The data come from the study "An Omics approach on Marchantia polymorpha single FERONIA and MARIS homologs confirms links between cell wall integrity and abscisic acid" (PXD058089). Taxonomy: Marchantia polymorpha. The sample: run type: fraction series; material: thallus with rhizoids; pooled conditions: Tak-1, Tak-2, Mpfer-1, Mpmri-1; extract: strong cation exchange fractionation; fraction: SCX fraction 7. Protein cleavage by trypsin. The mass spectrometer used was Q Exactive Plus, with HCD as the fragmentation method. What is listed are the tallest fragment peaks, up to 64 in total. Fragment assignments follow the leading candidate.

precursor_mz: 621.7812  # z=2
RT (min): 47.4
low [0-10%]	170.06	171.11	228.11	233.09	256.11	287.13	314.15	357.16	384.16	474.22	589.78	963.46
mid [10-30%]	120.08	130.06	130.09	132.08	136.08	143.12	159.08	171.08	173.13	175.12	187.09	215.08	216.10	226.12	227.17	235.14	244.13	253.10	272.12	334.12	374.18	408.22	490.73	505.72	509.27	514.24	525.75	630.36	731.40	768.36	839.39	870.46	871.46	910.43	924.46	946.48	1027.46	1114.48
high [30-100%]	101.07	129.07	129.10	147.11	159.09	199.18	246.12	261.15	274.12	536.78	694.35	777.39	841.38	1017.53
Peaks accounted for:
- 147.11: y1 +K
- 261.15: y2 +N
- 408.22: y3 +F
- 509.27: y4 +T
- 694.35: y6 +AN
- 841.38: y7 +M[Oxidation]
- 1027.46: y8 +W
- 514.24: y8++
- 1114.48: y9 +S
- 129.07: b2 +GA
- 216.10: b3 +S
- 129.10: y1-H2O
- 130.09: y1-NH3
- 244.13: y2-NH3
- 777.39: y7-CH4SO
- 963.46: y8-CH4SO
- 505.72: y8-NH3++
- 384.16: b4-H2O
- 101.07: a2
- 589.78: p-CH4SO++
- 159.08: internal AS
- 246.12: internal SW-CO
- 256.11: internal SW-H2O
- 274.12: internal SW
- 287.13: internal ANT
- 334.12: internal WM[Oxidation]
- 120.08: imm F
- 159.09: imm W
Rank 1: GASWM[Oxidation]ANTFNK
Probability correct: 99%
Alternative assignments: none found
Modifications: oxidation on M5; Chemical formula: C54H79N15O17S; Cleavages seen: 8 of 10; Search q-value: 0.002; Measured neutral mass: 1241.548 Da; Order taken from the database: G1-A2, A6-N7